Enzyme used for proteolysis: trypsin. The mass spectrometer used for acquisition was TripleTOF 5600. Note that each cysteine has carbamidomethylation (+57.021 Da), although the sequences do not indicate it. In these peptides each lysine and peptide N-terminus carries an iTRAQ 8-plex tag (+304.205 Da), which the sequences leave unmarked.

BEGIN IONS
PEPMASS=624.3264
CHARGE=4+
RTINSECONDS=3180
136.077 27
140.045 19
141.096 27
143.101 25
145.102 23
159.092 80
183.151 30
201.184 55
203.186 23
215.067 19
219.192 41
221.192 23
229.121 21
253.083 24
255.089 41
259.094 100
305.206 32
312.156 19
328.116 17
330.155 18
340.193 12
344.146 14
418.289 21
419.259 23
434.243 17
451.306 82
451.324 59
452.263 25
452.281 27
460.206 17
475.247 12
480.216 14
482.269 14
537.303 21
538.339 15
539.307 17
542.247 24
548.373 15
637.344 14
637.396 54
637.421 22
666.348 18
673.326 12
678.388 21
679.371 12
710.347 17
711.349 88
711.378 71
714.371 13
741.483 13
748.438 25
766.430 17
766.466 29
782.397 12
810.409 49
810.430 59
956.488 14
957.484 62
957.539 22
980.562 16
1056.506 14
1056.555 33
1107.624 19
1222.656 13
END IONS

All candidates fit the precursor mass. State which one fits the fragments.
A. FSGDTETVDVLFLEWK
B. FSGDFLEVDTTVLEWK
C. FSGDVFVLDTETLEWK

Answer: C, FSGDVFVLDTETLEWK. How many b and y ions match? 6 for A, 6 for B and 10 for C.

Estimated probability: 99%
Peak assignments: 711.349 b4 | 159.092 imm W | 711.378 y9-NH3++ | 957.484 b6 | 451.324 y1 | 810.430 b5 | 637.396 y2 | 1056.555 b7 | 452.281 b1 | 748.438 y3-H2O | 766.430 y3 | 539.307 b2 | 980.562 y5 | 482.269 y5-NH3++ | 475.247 internal-FVLD